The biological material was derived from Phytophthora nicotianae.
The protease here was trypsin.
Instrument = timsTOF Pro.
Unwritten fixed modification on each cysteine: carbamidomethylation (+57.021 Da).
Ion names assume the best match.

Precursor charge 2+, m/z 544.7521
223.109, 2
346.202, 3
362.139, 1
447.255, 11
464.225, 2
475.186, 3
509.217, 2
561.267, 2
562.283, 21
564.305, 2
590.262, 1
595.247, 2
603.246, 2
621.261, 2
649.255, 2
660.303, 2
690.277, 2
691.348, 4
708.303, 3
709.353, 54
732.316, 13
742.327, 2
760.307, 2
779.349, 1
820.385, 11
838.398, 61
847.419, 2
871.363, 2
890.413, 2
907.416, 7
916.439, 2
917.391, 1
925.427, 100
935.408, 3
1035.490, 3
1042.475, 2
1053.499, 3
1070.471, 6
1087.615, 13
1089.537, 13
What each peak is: y3 +QAK 346.20, y4 +T 447.26, y5 +D 562.28, y6 +F 709.35, y7 +E 838.40, y8 +S 925.43, b7 871.36, y6-H2O 691.35, y7-H2O 820.39, y8-H2O 907.42, b3-H2O 362.14, a2 223.11
Candidate: YSEFDTQAK
Probability correct: 99%
Other possibilities: none
Elemental formula: C48H69N11O18; Precursor mass error: +6.8 ppm; Explained intensity: 75%; Cleavages seen: 7 of 8; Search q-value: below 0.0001; Order not shown by the fragments: A8-K9